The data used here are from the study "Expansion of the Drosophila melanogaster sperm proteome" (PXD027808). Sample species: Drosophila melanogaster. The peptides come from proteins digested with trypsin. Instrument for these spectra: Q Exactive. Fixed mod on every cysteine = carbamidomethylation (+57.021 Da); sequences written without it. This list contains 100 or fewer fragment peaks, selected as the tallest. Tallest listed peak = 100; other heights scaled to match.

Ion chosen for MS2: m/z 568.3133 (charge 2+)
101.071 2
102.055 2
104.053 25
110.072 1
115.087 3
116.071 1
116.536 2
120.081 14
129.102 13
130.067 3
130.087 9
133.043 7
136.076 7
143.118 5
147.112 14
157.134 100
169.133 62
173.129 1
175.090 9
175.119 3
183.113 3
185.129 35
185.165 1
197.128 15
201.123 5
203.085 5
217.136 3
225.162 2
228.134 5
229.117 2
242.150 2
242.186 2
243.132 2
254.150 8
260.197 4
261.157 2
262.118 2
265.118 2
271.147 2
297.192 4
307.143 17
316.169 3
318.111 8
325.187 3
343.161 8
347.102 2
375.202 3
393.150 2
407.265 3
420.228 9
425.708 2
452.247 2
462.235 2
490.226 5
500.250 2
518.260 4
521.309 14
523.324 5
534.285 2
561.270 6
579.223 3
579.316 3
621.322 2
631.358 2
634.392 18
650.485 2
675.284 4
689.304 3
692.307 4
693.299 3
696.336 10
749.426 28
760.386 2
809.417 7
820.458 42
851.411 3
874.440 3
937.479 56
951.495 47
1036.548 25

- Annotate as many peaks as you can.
  y1: 147.11
y2: 260.20
y3: 407.27
y4: 521.31
y5: 634.39
y6: 749.43
y7: 820.46
y8: 951.50
b2: 185.13
b3: 316.17
y1-H2O: 129.10
y1-NH3: 130.09
y2-H2O: 242.19
a2: 157.13
internal MA-CO: 175.09
internal DI-CO: 201.12
internal MA: 203.09
internal IN: 228.13
internal DI: 229.12
internal NF: 262.12
internal MAD: 318.11
internal DIN: 343.16
internal INF: 375.20
internal DINF: 490.23
immonium M: 104.05
immonium F: 120.08

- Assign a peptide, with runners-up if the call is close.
  AIMADINFIK, 99%

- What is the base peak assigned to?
  That's a2 at m/z 157.134, in other words the first 2 residues (AI), charge 1+, minus CO.

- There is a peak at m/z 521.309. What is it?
  The peak at m/z 521.309 comes from y4, that is, the last 4 residues (NFIK), charge 1+.

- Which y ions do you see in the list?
  y1, y2, y3, y4, y5, y6, y7 and y8.